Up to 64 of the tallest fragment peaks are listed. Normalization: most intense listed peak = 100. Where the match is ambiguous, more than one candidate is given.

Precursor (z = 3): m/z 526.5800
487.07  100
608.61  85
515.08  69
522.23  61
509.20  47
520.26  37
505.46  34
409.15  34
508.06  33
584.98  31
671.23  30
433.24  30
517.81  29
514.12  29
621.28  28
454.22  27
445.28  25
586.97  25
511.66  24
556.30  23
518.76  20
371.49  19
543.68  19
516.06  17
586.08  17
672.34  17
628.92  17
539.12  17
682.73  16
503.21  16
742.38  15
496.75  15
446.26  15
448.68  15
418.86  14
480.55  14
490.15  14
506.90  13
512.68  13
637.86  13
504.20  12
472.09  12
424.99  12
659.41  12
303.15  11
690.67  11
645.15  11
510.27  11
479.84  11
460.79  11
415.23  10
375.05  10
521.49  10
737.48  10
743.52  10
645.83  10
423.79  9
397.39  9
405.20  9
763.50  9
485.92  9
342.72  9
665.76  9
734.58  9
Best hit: KDGAVDYSADFFSR
Assignment confidence: very likely
Molecular formula: C70H100N18O24
Mass error: +1.5 ppm
Backbone bonds with an ion: 6 of 13
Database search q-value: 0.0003
Protein: asparagine--tRNA ligase (KP509_03G038800, A0A8T2V370)
Protein positions: 319-332
Stretches of unproven order: K1-D6, F12-R14
Peak identities:
487.07  100 n/a
608.61  85 n/a
515.08  69 n/a
522.23  61 n/a
509.20  47 n/a
520.26  37 n/a
505.46  34 n/a
409.15  34 y3
508.06  33 n/a
584.98  31 b11++
671.23  30 y5
433.24  30 n/a
517.81  29 n/a
514.12  29 n/a
621.28  28 n/a
454.22  27 b9++ or b5-NH3
445.28  25 n/a
586.97  25 n/a
511.66  24 b10++
556.30  23 y4
518.76  20 n/a
371.49  19 n/a
543.68  19 n/a
516.06  17 n/a
586.08  17 n/a
672.34  17 y5 isotope
628.92  17 n/a
539.12  17 n/a
682.73  16 n/a
503.21  16 n/a
742.38  15 y6
496.75  15 y8++
446.26  15 n/a
448.68  15 n/a
418.86  14 b8++
480.55  14 n/a
490.15  14 n/a
506.90  13 n/a
512.68  13 n/a
637.86  13 n/a
504.20  12 n/a
472.09  12 n/a
424.99  12 n/a
659.41  12 n/a
303.15  11 n/a
690.67  11 n/a
645.15  11 n/a
510.27  11 n/a
479.84  11 n/a
460.79  11 n/a
415.23  10 y7++
375.05  10 n/a
521.49  10 n/a
737.48  10 n/a
743.52  10 n/a
645.83  10 n/a
423.79  9 n/a
397.39  9 n/a
405.20  9 n/a
763.50  9 n/a
485.92  9 n/a
342.72  9 n/a
665.76  9 n/a
734.58  9 n/a

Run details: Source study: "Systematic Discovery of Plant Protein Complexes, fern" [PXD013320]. The biological source of the sample is Ceratopteris richardii. Sample details: run type: fraction series; material: frond extract; extract: native extract, size exclusion chromatography. Protease used: trypsin. Instrument = Orbitrap Fusion. Low-resolution MS/MS; allow 0.5 m/z on fragment masses.